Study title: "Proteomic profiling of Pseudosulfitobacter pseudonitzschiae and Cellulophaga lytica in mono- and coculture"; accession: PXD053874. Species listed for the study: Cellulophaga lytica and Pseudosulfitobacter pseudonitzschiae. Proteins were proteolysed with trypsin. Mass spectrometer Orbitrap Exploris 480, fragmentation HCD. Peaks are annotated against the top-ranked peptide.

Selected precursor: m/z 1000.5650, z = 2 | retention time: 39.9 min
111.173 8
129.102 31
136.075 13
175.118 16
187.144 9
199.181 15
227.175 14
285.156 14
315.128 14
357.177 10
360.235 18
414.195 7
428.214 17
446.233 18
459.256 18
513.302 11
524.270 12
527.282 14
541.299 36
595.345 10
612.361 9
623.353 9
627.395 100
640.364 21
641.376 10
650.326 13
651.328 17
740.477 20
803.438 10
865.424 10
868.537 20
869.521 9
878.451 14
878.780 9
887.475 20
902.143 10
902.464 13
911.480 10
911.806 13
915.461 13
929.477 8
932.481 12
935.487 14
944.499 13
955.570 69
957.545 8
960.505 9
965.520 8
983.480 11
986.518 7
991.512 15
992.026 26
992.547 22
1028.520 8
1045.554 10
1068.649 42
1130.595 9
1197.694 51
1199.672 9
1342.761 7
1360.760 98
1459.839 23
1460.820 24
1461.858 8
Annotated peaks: imm Y (136.075) | y1 (175.118) | a2 (199.181) | b2 (227.175) | internal NAV (285.156) | internal ENA (315.128) | internal LEN (357.177) | y3 (360.235) | internal ENAV (414.195) | internal LENA (428.214) | a5 (513.302) | b5-NH3 (524.270) | b5 (541.299) | y6 (627.395) | b6 (640.364) | y7 (740.477) | b7 (803.438) | y8 (868.537) | y16++ (887.475) | b8 (932.481) | y9 (955.570) | b9-NH3 (1028.520) | b9 (1045.554) | y10 (1068.649) | y11 (1197.694) | y12-H2O (1342.761) | y12 (1360.760) | y13 (1459.839)
Match: LLENAVYEISQLPGIGKR (high, 99%)
Chemical formula: C90H150N24O27
Theoretical neutral mass: 1999.1102 Da
Error: +2.6 ppm
Cleavages seen: 11 of 17
From protein: Recombination protein RecR (recR, F0R9Z4)
Neutral mass: 1999.115 Da
Order not fixed by the main ion series: E3-A5, P13-I15, G16-K17